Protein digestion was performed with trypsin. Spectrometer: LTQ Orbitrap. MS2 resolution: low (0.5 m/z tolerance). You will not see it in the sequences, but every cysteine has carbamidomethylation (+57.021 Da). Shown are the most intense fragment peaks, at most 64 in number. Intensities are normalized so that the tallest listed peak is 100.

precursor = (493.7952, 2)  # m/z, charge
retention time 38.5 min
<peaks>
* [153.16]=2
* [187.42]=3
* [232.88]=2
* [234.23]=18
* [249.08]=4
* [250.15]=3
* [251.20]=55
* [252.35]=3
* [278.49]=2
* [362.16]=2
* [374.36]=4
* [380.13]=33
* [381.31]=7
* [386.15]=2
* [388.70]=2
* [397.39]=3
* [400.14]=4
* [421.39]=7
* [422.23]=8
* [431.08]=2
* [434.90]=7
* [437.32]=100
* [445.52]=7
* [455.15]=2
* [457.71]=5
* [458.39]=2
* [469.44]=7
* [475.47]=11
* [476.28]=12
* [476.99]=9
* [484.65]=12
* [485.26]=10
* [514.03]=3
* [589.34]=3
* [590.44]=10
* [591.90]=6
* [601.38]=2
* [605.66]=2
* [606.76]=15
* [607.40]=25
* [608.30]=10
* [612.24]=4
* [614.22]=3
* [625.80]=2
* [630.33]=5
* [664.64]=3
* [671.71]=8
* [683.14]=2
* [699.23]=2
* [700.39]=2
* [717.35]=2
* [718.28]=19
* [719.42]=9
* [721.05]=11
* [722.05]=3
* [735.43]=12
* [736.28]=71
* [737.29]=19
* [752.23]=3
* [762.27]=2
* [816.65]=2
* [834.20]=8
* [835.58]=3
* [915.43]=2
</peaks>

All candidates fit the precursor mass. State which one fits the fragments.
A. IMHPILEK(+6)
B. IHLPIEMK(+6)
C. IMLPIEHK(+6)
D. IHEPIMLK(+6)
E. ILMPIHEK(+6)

It's D: IHEPIMLK(+6).

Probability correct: 99%
Annotation: 153.16 [y1]; 249.08 [y2-NH3]; 251.20 [b2]; 362.16 [b3-H2O]; 380.13 [b3]; 381.31 [b3 iso1]; 437.32 [y7++]; 476.99 [b4]; 484.65 [precursor-H2O++]; 590.44 [b5 or y5-NH3]; 607.40 [y5]; 608.30 [y5 iso1]; 718.28 [y6-H2O]; 719.42 [y6-H2O iso1]; 721.05 [b6]; 722.05 [b6 iso1]; 736.28 [y6]; 737.29 [y6 iso1]